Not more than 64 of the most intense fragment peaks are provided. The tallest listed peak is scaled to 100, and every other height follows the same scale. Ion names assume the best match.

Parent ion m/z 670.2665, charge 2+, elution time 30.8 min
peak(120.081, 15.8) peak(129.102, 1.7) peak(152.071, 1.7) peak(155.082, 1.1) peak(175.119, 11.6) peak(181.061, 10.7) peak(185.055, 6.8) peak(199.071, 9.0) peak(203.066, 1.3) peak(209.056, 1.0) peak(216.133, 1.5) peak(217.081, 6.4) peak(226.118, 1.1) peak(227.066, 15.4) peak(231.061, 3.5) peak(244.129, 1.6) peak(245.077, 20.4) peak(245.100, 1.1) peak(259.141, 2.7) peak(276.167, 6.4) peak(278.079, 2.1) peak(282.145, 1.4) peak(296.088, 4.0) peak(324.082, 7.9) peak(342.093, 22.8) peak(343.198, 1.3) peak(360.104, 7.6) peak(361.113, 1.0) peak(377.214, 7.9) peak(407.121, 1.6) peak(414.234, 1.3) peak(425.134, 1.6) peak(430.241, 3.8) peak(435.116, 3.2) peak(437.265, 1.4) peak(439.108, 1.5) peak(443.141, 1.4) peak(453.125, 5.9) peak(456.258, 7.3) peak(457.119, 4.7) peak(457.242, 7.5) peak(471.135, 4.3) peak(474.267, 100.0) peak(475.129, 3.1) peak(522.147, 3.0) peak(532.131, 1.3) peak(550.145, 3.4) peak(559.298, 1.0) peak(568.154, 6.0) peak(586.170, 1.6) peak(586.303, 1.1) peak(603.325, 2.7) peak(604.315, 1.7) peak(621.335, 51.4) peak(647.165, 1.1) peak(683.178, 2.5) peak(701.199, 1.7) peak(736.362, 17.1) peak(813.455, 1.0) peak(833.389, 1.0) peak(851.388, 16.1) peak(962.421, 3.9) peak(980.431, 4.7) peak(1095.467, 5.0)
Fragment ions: 175.119 y1, 276.167 y2, 377.214 y3, 474.267 y4, 621.335 y5, 736.362 y6, 851.388 y7, 980.431 y8, 1095.467 y9, 245.077 b2, 360.104 b3, 259.141 y2-17, 456.258 y4-18, 457.242 y4-17, 603.325 y5-18, 604.315 y5-17, 962.421 y8-18, 227.066 b2-18, 342.093 b3-18, 471.135 b4-18, 217.081 a2, 203.066 internal DD-28, 231.061 internal DD, 475.129 internal DDED, 120.081 F immonium
Candidate sequences:
1) EDDEDDFPTTR - very strong, 99%
Molecular formula: C54H78N14O26 | Mass error: -2.0 ppm | Bond coverage: 9 of 10 | Order taken from the database: E1-D2

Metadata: The biological material was derived from Homo sapiens. The method of fragmentation was HCD.